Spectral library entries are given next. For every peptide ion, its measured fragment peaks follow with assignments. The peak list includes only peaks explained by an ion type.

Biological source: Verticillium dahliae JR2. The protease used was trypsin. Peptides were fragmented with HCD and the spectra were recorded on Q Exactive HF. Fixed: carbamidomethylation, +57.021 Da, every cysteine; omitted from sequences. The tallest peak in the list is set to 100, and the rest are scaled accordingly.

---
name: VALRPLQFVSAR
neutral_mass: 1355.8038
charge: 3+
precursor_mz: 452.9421
m_z: [101.0716, 112.0873, 120.0812, 143.1182, 157.1336, 158.0924, 159.0765, 171.1129, 175.1193, 183.1498, 185.1270, 211.1453, 229.1296, 246.1558, 270.1923, 316.1602, 333.1886, 341.2284, 389.7488, 432.2579, 440.2966, 459.2599, 528.7993, 537.3121, 579.3254, 585.3417, 593.8572, 620.8625, 622.4387, 629.3759, 650.4390, 690.3564, 707.3802, 778.4880, 917.5207, 925.5554]
height: [9, 3, 28, 44, 3, 8, 2, 25, 26, 4, 2, 3, 6, 2, 4, 9, 33, 8, 2, 22, 3, 2, 2, 13, 37, 10, 65, 12, 6, 100, 11, 3, 10, 14, 24, 3]
annotation: ["Imm-Q", "Imm-R-NH3", "Imm-F", "a(2)+", "internal-AL-CO", "y(1)-NH3+", "internal-SA", "b(2)+", "y(1)+", "internal-PL-CO", "internal-AL", "internal-PL", "y(2)-NH3+", "y(2)+", "internal-LR", "y(3)-NH3+", "y(3)+", "internal-ALR", "b(7)++", "y(4)+", "b(4)+", "y(8)++", "y(9)-NH3++", "y(9)++", "y(5)+", "y(10)-NH3++", "y(10)++", "y(11)-NH3++", "a(6)+", "y(11)++", "b(6)+", "y(6)-NH3+", "y(6)+", "b(7)+", "y(8)+", "b(8)+"]
Reliability: 99%

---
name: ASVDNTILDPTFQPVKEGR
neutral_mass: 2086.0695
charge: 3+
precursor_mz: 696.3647
m_z: [159.0766, 159.1132, 169.1345, 171.1130, 175.1189, 187.1081, 187.1443, 197.1289, 199.1080, 215.1388, 216.0987, 230.1500, 232.1410, 240.1349, 313.1150, 331.1251, 474.2374, 579.8174, 637.3339, 685.4011, 693.8722, 750.4131, 813.4575, 915.4653, 960.5203, 1158.6273, 1273.6436, 1386.7388]
height: [11, 10, 8, 9, 10, 9, 10, 9, 10, 13, 9, 9, 19, 28, 10, 12, 8, 100, 21, 60, 20, 14, 19, 9, 11, 51, 18, 12]
annotation: ["b(2)+", "internal-SV-CO", "internal-PV-CO", "internal-PT-CO", "y(1)+", "internal-SV", "internal-TI-CO", "internal-PV", "internal-PT", "internal-TI", "internal-NT", "a(3)+", "y(2)+", "b(3)-H2O+", "internal-DNT-H2O", "internal-DNT", "internal-PTFQ", "y(10)++", "y(11)++", "y(6)+", "y(12)++", "y(13)++", "y(7)+", "y(16)++", "y(8)+", "y(10)+", "y(11)+", "y(12)+"]
Reliability: 99%

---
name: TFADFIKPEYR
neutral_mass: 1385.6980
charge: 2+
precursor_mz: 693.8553
m_z: [120.0811, 136.0759, 175.1194, 221.1287, 249.1238, 263.1032, 320.1606, 334.1400, 338.1825, 417.1780, 435.1875, 476.7669, 534.2791, 547.2521, 554.2621, 564.2787, 569.7986, 582.2553, 643.3347, 805.4591, 952.5277, 1067.5521, 1138.5895]
height: [21, 12, 17, 100, 50, 5, 9, 21, 41, 7, 19, 10, 10, 5, 7, 61, 20, 9, 11, 32, 24, 20, 33]
annotation: ["Imm-F", "Imm-Y", "y(1)+", "a(2)+", "b(2)+", "internal-DF", "b(3)+", "internal-FAD", "y(2)+", "b(4)-H2O+", "b(4)+", "y(7)++", "y(8)++", "y(4)-NH3+", "a(5)+", "y(4)+", "y(9)++", "b(5)+", "y(10)++", "y(6)+", "y(7)+", "y(8)+", "y(9)+"]
Reliability: 99%

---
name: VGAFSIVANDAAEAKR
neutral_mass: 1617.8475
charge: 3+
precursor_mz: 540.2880
m_z: [120.0812, 129.1025, 143.1185, 157.0973, 171.1127, 173.1289, 175.1196, 183.1128, 185.1650, 191.1176, 200.1396, 201.1239, 207.1134, 213.1600, 219.1130, 228.1347, 235.1070, 276.1342, 300.1913, 301.1130, 303.2138, 363.1660, 374.2498, 473.2412, 503.2929, 514.2579, 522.7779, 574.3306, 579.3143, 622.8328, 645.3690, 760.3988, 874.4396, 928.4486, 945.4786, 1044.5419]
height: [71, 66, 10, 68, 5, 35, 28, 18, 19, 16, 99, 30, 5, 12, 10, 100, 11, 5, 13, 4, 4, 5, 16, 30, 13, 5, 31, 20, 5, 15, 24, 31, 34, 9, 72, 47]
annotation: ["Imm-F", "a(2)+", "internal-VA-CO", "b(2)+", "internal-VA", "internal-SI-CO", "y(1)+", "internal-SI-H2O", "internal-IV-CO", "internal-AF-CO", "a(3)+", "internal-SI", "internal-FS-CO", "internal-IV", "internal-AF", "b(3)+", "internal-FS", "internal-GAF", "internal-SIV", "internal-AND", "y(2)+", "internal-GAFS", "y(3)+", "y(9)++", "y(4)+", "y(10)-NH3++", "y(10)++", "y(5)+", "y(11)++", "y(12)++", "y(6)+", "y(7)+", "y(8)+", "y(9)-NH3+", "y(9)+", "y(10)+"]
Reliability: 99%

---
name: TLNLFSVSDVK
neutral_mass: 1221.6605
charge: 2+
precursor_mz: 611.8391
m_z: [86.0970, 87.0560, 120.0811, 129.1026, 130.0866, 147.1129, 187.1443, 200.1396, 215.1393, 228.1347, 235.1063, 246.1816, 302.1330, 311.1725, 329.1820, 361.2073, 375.2031, 389.1651, 414.2696, 442.2666, 448.2418, 547.3079, 634.3427, 781.4095, 894.4927, 991.5129, 1008.5356]
height: [12, 10, 9, 7, 1, 6, 100, 18, 31, 13, 1, 14, 1, 1, 18, 3, 4, 3, 1, 3, 10, 6, 21, 28, 10, 4, 24]
annotation: ["Imm-L/I", "Imm-N", "Imm-F", "y(1)-H2O+", "y(1)-NH3+", "y(1)+", "a(2)+", "internal-LN-CO", "b(2)+", "internal-LN", "internal-FS", "y(2)+", "internal-VSD", "b(3)-H2O+", "b(3)+", "y(3)+", "internal-NLF", "internal-SVSD", "a(4)+", "b(4)+", "y(4)+", "y(5)+", "y(6)+", "y(7)+", "y(8)+", "y(9)-NH3+", "y(9)+"]
Reliability: 99%